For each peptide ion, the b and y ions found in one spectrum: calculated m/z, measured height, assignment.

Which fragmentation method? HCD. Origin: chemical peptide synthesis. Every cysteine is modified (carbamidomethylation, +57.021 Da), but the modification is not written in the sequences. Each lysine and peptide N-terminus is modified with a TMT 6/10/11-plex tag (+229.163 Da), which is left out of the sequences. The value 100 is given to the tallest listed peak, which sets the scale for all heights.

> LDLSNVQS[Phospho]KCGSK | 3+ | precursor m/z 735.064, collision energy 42
343.254	30	b(1)
376.276	35	y(1)
458.281	100	b(2)
463.308	8	y(2)
519.312	17	y(5)++
520.329	21	y(3)
571.365	19	b(3)
658.397	18	b(4)
680.360	24	y(4)
772.440	33	b(5)
871.509	12	b(6)
999.567	6	b(7)

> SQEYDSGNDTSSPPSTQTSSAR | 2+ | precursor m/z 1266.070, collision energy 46
175.119	67	y(1)
246.156	16	y(2)
317.202	99	b(1)
333.188	13	y(3)
420.220	19	y(4)
445.261	95	b(2)
521.268	14	y(5)
574.303	100	b(3)
649.326	10	y(6)
737.367	24	b(4)
750.374	15	y(7)
768.350	8	y(15)++
837.406	7	y(8)
852.394	75	b(5)
934.459	13	y(9)
939.426	14	b(6)
996.447	11	b(7)
1031.512	38	y(10)
1110.490	7	b(8)
1118.544	7	y(11)
1205.576	4	y(12)
1225.517	15	b(9)
1306.623	9	y(13)

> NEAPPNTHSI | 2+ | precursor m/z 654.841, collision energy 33
110.071	83	immonium H
219.134	4	y(2)
344.213	7	b(1)
356.193	38	y(3)
457.241	9	y(4)
473.256	28	b(2)
544.293	100	b(3)
545.778	47	b(8)++
571.283	2	y(5)
589.294	68	b(9)++
641.346	15	b(4)
668.336	4	y(6)
765.389	21	y(7)
836.426	3	y(8)
852.441	29	b(6)
953.489	51	b(7)

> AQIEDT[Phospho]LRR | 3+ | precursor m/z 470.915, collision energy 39
166.114	4	y(2)++
175.119	49	y(1)
222.656	28	y(3)++
301.207	27	b(1)
331.220	3	y(2)
429.266	100	b(2)
542.350	27	b(3)
671.393	17	b(4)
786.419	18	b(5)

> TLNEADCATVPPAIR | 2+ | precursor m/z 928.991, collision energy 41
175.119	55	y(1)
331.218	60	b(1)
444.302	27	b(2)
456.293	11	y(4)
553.346	100	y(5)
558.345	25	b(3)
652.414	14	y(6)
687.387	37	b(4)
753.462	9	y(7)
758.425	19	b(5)
824.499	10	y(8)
873.452	48	b(6)
984.530	64	y(9)
1033.482	23	b(7)
1099.556	11	y(10)
1104.519	16	b(8)
1170.594	26	y(11)
1205.567	20	b(9)
1299.636	5	y(12)
1413.679	9	y(13)
1526.763	9	y(14)